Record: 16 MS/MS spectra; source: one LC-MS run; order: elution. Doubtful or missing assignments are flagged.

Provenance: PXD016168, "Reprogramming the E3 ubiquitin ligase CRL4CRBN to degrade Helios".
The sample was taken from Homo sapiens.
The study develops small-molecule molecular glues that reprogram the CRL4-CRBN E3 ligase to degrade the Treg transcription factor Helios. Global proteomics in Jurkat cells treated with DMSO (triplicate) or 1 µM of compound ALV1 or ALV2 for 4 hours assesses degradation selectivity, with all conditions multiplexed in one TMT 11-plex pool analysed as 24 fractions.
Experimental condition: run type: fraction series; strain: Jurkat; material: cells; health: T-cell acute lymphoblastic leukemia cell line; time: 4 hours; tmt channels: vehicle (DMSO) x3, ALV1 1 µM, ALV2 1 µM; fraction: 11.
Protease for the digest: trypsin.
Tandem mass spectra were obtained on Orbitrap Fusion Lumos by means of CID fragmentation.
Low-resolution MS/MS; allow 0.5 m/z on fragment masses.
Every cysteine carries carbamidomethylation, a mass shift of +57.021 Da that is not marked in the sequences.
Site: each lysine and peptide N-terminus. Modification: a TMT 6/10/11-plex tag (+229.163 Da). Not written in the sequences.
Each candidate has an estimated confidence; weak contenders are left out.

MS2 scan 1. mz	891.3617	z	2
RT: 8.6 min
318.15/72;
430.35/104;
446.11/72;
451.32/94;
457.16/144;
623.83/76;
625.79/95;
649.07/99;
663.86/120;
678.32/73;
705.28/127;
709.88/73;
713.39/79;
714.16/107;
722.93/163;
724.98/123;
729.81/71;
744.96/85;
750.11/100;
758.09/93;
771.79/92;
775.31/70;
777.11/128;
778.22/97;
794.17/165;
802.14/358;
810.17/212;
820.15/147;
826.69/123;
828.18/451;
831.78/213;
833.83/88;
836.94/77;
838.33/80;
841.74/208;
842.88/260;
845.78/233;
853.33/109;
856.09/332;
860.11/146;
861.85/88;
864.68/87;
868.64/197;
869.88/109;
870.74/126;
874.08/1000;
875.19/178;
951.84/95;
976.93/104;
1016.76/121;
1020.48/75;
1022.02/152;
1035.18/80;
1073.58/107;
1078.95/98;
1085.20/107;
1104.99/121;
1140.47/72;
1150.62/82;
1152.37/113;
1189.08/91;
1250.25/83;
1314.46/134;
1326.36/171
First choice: none found

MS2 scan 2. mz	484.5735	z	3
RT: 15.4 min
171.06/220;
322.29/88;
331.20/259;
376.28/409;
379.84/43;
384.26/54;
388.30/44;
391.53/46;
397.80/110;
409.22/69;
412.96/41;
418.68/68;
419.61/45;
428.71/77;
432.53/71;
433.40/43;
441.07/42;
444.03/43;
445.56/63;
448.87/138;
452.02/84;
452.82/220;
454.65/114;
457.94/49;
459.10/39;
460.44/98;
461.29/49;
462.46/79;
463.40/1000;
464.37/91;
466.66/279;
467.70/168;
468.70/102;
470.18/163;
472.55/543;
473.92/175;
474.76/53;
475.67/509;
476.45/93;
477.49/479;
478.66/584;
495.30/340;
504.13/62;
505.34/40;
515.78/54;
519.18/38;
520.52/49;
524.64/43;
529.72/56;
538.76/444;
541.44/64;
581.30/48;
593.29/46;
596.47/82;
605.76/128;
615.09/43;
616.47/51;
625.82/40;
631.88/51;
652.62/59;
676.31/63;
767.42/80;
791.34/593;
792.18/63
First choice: no confident match

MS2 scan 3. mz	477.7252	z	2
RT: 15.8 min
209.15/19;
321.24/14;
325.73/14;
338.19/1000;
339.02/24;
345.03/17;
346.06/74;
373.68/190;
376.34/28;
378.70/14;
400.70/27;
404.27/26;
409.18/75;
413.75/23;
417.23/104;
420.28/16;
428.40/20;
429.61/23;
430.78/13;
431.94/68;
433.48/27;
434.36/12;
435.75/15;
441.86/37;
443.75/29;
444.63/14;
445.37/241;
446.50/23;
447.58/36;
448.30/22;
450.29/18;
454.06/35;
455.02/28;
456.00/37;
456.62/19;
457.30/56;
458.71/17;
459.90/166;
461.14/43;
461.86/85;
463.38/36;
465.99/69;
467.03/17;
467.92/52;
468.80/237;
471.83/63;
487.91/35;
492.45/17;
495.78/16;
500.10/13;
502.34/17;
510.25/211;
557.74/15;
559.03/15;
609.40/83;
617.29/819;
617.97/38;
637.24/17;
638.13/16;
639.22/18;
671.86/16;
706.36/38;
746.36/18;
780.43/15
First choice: not identified

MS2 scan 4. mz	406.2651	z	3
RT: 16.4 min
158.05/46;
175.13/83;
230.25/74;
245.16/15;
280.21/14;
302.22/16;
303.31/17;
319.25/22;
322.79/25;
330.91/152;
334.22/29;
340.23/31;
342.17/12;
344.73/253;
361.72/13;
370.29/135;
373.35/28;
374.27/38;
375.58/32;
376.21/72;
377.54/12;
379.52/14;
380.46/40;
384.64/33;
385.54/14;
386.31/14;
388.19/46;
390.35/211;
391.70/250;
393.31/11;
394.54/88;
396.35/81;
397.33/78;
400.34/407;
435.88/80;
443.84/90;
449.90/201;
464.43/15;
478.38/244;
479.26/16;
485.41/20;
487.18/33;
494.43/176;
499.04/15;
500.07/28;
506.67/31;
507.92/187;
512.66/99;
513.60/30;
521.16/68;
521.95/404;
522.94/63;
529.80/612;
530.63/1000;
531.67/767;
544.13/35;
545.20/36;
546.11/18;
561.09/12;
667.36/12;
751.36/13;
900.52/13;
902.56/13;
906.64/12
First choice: TKPLGSR
Assignment confidence: high, 85%
Labelled peaks: {"y1": 175.13, "y3": 319.25, "y6++": 443.84, "b2++": 344.73, "b4++": 449.90, "b5++": 478.38, "b6++": 521.95, "y1-NH3": 158.05, "precursor-H2O+++": 400.34}

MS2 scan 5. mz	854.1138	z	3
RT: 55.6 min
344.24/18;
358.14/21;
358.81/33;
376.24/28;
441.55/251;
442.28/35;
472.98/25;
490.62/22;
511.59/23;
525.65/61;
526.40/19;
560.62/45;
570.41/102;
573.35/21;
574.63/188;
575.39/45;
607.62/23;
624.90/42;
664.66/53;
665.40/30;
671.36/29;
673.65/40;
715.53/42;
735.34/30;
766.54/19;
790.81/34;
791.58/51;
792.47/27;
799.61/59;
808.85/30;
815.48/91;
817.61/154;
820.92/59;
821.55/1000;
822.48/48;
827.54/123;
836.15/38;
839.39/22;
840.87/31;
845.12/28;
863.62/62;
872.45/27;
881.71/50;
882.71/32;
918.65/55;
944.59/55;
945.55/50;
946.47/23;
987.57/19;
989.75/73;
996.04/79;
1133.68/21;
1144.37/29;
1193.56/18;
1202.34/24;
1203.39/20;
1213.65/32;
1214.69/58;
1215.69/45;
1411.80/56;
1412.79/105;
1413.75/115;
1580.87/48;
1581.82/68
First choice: unidentified

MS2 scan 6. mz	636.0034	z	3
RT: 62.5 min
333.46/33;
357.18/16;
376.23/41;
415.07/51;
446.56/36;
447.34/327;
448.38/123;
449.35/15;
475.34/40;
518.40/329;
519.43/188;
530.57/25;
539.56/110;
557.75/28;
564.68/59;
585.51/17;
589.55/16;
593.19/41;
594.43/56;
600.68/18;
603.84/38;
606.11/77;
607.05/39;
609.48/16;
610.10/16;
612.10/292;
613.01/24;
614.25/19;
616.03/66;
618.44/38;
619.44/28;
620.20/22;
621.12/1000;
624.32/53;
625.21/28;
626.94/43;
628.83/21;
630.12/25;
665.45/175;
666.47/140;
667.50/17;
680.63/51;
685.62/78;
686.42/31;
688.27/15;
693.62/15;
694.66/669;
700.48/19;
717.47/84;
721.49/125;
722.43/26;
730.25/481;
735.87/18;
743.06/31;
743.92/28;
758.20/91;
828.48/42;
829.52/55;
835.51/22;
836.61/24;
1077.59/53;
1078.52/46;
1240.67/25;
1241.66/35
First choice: not identified

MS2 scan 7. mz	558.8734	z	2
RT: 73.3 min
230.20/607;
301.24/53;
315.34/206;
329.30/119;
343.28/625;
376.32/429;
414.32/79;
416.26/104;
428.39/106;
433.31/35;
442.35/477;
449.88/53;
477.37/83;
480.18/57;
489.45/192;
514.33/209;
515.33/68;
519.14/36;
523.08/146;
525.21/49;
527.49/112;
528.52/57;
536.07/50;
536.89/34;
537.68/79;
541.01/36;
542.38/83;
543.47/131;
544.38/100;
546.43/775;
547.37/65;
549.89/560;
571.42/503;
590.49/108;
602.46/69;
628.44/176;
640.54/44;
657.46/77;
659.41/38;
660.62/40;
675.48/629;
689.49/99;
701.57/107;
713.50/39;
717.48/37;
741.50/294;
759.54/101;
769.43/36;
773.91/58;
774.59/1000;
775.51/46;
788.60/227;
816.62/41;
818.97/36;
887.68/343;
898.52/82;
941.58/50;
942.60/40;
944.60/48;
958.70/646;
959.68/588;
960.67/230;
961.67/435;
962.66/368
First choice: no reliable match

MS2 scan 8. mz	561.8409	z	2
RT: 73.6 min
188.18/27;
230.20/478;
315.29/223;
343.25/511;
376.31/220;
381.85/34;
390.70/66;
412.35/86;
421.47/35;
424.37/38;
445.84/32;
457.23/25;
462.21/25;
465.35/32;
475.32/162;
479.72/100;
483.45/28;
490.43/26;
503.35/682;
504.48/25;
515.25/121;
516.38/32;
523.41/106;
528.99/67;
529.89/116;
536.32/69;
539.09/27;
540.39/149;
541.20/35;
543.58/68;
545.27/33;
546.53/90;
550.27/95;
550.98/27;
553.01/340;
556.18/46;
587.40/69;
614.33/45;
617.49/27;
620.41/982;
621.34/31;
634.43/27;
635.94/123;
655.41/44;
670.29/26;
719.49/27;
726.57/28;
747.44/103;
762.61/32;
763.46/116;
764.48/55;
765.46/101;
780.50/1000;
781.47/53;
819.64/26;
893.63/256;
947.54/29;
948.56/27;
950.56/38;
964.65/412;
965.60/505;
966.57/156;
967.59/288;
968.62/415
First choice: unidentified

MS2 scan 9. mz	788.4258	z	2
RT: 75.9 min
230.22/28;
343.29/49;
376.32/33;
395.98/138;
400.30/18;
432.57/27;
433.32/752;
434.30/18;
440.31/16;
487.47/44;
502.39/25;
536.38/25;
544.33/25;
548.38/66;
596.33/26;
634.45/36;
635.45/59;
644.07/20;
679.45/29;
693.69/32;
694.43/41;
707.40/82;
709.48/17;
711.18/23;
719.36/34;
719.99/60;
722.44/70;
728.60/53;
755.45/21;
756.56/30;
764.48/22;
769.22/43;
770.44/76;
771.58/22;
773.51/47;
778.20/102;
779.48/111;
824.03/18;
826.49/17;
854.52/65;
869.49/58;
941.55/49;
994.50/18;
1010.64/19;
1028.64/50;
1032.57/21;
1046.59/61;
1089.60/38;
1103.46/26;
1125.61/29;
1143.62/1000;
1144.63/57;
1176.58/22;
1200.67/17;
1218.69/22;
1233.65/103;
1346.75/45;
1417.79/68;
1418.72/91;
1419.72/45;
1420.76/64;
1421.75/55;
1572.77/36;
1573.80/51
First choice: no reliable match

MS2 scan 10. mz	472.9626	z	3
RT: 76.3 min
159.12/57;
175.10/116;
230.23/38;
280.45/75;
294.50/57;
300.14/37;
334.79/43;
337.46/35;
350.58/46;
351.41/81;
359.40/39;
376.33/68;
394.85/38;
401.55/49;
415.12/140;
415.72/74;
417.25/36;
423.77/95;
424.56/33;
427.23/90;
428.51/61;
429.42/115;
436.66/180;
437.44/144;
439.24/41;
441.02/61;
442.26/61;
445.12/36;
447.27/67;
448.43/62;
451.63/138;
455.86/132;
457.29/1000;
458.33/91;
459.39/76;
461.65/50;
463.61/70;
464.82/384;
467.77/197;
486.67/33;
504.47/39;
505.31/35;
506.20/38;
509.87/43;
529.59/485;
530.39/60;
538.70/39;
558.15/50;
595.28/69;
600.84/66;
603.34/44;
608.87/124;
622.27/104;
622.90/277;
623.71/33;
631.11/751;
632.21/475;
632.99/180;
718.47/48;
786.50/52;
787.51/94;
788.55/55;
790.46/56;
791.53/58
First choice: unassigned

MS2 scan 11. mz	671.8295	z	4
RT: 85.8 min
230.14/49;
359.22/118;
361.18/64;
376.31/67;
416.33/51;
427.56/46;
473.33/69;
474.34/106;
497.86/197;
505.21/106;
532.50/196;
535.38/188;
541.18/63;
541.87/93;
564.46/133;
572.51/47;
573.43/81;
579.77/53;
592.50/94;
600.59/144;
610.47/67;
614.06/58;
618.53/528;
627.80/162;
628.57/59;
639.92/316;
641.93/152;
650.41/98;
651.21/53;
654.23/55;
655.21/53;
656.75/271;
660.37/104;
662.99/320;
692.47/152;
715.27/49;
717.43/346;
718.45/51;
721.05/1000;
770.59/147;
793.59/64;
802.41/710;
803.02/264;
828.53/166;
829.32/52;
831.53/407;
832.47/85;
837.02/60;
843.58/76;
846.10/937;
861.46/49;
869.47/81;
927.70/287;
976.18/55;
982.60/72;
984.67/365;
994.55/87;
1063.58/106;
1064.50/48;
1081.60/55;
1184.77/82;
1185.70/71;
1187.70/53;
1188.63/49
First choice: unidentified

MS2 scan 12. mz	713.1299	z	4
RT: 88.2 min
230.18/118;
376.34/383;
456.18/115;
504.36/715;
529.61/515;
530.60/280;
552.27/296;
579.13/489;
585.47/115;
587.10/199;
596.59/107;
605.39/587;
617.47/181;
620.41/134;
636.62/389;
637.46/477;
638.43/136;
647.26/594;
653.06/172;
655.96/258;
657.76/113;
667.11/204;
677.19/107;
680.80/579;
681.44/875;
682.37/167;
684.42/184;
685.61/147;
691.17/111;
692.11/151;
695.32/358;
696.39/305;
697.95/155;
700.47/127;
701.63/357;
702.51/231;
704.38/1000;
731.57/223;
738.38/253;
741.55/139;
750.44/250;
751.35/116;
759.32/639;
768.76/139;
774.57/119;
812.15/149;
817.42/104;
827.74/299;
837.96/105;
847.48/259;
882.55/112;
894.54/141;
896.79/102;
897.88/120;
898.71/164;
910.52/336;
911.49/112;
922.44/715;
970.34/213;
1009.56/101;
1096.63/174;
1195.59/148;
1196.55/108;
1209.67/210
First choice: not identified

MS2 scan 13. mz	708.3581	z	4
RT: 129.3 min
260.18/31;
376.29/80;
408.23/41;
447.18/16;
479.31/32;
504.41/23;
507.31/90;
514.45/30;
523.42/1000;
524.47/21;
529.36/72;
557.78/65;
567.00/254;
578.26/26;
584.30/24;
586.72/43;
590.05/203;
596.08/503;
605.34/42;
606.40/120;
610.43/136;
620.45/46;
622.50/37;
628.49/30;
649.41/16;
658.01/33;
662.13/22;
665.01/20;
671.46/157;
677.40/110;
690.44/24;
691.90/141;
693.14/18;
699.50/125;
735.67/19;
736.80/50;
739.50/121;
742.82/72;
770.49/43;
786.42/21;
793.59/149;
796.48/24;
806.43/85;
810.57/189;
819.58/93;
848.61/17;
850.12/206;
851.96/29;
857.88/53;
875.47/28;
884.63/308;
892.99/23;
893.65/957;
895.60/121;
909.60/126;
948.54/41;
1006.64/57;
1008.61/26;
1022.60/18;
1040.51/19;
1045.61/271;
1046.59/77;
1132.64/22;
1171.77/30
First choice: none found

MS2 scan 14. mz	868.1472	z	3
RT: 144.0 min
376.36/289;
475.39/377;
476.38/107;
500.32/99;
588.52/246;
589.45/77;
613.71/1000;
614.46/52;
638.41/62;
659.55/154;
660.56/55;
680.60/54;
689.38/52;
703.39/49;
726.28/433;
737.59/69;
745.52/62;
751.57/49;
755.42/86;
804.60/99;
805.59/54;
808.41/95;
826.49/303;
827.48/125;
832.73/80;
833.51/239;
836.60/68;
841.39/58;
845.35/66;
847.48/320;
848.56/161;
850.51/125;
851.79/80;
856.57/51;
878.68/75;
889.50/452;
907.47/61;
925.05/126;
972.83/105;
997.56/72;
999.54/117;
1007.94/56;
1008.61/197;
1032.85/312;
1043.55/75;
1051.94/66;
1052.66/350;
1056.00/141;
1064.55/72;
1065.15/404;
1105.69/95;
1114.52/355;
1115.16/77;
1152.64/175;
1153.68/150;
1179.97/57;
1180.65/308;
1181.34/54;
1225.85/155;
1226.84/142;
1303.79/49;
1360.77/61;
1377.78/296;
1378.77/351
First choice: none found

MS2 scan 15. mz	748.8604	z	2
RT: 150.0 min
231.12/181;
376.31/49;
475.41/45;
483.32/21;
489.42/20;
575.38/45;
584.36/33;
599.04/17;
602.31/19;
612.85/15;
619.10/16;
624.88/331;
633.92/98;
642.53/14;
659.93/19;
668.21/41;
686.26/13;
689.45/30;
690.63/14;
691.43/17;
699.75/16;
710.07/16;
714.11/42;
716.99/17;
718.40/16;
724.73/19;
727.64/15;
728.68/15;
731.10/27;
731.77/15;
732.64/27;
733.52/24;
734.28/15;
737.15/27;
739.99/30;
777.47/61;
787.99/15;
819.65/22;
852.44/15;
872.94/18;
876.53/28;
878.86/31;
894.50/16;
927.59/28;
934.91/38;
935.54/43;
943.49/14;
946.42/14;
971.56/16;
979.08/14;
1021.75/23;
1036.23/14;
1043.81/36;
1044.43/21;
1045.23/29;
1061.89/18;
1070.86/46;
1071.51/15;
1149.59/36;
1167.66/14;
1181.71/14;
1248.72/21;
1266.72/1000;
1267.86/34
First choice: unassigned

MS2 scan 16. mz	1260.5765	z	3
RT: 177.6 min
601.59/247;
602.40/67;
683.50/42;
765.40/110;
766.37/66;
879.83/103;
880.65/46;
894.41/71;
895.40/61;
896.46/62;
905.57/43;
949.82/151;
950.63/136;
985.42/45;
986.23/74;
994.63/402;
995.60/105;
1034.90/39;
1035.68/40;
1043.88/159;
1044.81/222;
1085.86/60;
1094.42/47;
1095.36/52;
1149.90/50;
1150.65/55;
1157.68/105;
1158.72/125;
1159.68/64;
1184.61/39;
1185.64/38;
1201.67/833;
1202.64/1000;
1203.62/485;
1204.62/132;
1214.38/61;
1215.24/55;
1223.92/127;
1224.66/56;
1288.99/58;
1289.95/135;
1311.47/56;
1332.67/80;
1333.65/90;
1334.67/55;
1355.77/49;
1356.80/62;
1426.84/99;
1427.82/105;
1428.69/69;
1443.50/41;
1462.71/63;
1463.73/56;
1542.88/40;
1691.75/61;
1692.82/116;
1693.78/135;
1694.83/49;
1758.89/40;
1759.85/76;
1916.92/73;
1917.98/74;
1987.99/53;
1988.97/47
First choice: none found